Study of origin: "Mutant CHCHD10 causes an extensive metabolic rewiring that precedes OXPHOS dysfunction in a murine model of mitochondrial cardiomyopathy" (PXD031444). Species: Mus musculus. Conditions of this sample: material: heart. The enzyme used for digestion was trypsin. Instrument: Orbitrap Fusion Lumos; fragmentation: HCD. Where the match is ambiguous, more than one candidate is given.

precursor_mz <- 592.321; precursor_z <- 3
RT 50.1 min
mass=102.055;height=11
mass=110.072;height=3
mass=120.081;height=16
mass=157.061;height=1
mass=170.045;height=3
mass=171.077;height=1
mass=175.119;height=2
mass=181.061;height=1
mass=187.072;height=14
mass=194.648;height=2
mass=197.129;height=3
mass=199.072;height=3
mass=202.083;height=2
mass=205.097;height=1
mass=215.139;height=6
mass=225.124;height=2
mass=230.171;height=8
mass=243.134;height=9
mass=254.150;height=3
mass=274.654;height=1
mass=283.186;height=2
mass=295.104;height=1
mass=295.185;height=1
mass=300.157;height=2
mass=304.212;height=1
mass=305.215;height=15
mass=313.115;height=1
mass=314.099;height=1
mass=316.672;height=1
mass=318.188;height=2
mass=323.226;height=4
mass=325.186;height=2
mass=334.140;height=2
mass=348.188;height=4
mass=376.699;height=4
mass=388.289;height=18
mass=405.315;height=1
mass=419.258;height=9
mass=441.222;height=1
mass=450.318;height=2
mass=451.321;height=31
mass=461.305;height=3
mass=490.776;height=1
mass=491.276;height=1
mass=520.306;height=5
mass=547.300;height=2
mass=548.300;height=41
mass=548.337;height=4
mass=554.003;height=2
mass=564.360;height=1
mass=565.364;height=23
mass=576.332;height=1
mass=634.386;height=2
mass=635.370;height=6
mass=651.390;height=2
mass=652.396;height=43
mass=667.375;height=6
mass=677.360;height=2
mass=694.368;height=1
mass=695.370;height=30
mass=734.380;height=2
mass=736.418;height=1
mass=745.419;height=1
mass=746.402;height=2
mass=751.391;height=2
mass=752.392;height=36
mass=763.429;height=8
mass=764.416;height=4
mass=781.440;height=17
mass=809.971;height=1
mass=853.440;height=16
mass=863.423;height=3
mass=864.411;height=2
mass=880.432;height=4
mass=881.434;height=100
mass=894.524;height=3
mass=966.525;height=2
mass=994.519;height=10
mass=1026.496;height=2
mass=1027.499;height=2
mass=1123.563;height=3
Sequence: (tmtpro)-NEFGELESNK(tmtpro) (confident)
Explained intensity: 82%; Cleavages seen: 9 of 9; Order not fixed by the main ion series: none
Ion assignments: E immonium = 102.06, F immonium = 120.08, GE internal = 187.07, SN internal = 202.08, FG internal = 205.10, EL-CO internal = 215.14, EL-H2O internal = 225.12, EL internal = 243.13, y2 2+ = 283.19, GEL internal = 300.16, intact tag = 305.22, y3-NH3 2+ = 318.19, EFG internal = 334.14, b1 = 419.26, y1 = 451.32, a2 = 520.31, b2 = 548.30, y2-NH3 = 548.34, y2 = 565.36, y3-H2O = 634.39, y3-NH3 = 635.37, y3 = 652.40, a3 = 667.38, b3-H2O = 677.36, b3 = 695.37, b4-H2O = 734.38, b4 = 752.39, y4-H2O = 763.43, y4-NH3 = 764.42, y4 = 781.44, a5 = 853.44, b5-H2O = 863.42, b5-NH3 = 864.41, b5 = 881.43, y5 = 894.52, a6 = 966.53, b6 = 994.52, b7 = 1123.56